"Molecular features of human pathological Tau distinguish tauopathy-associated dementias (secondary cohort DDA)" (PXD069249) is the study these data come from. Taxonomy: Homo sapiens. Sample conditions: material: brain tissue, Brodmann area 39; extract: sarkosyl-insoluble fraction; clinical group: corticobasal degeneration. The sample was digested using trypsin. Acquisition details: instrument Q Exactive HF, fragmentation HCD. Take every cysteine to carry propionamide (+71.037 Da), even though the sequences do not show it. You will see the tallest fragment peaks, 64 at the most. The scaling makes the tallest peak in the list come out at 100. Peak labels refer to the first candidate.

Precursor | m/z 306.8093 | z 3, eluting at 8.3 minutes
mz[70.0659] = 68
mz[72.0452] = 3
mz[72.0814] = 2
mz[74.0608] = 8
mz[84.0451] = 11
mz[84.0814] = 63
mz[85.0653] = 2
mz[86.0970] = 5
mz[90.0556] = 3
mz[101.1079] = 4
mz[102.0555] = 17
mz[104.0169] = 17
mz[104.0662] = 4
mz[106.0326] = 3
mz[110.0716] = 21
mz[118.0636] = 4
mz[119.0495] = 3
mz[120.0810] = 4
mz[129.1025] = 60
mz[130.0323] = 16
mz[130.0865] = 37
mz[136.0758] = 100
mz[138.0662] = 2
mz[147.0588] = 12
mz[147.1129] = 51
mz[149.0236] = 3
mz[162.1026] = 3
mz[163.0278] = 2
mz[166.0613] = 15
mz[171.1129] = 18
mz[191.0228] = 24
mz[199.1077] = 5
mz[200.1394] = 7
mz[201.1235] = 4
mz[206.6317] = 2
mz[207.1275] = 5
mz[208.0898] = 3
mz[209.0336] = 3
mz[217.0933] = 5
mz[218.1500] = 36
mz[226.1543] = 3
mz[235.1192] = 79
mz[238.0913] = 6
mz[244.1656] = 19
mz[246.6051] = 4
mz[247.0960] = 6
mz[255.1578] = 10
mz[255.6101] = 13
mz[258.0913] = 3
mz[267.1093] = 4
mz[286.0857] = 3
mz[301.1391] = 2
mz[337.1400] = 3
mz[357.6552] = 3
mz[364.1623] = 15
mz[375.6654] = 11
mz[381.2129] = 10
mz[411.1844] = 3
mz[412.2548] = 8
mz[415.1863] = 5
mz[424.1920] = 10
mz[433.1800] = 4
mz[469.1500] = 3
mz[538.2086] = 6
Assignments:
70.07 → imm(P)
74.06 → y1^2+
84.05 → imm(E-H2O)
84.08 → imm(K-NH3)
101.11 → imm(K)
102.06 → imm(E)
110.07 → imm(H)
118.06 → b2^2+
129.10 → y1-H2O
130.09 → y1-NH3
136.08 → imm(Y)
147.11 → y1
200.14 → y2-H2O
201.12 → y2-NH3
218.15 → y2
235.12 → b2
267.11 → int. HE
364.16 → b3
381.21 → y3
411.18 → y6^2+
538.21 → b4
Match: PHECYAK
Confidence: 98%
Monoisotopic mass: 917.4065 Da | Share of listed intensity explained: 69% | Backbone bonds with an ion: 6 of 6 | Protein's organism: Homo sapiens | Measured neutral mass: 917.406 Da | Specificity: one end was not made by the enzyme | Order taken from the database: none